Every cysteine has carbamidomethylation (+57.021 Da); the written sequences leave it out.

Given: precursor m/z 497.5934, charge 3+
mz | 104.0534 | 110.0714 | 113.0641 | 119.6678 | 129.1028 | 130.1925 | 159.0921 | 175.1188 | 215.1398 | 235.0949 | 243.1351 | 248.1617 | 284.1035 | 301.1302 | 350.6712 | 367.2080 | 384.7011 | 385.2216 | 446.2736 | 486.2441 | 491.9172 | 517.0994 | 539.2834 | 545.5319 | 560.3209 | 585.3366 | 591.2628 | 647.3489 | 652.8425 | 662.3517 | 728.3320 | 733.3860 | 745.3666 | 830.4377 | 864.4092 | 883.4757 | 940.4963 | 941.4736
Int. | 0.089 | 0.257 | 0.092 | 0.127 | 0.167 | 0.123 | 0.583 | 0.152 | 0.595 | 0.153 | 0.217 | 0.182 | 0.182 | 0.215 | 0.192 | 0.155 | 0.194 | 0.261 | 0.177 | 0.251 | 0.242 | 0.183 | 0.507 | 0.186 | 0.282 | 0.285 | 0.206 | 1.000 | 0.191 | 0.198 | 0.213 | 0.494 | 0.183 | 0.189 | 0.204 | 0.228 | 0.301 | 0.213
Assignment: WNIHGHVSNASIR
P(correct): 99%
Calculated monoisotopic mass: 1489.7538 Da | Bond coverage: 9 of 12 | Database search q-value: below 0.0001
Fragment assignments:
647.3489 y6+
159.0921 Imm-W
539.2834 y10++
940.4963 y9+
560.3209 y5+
110.0714 Imm-H
491.9172 precursor-NH3+++
883.4757 y8+
301.1302 b2+
728.3320 b6-NH3+
591.2628 b5-NH3+
652.8425 y12++
284.1035 b2-NH3+
446.2736 y4+
175.1188 y1+

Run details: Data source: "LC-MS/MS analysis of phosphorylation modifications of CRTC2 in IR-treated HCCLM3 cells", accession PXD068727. Source organism: Homo sapiens. Proteolysis was carried out with trypsin. MS instrument: Orbitrap Eclipse | fragmentation: HCD.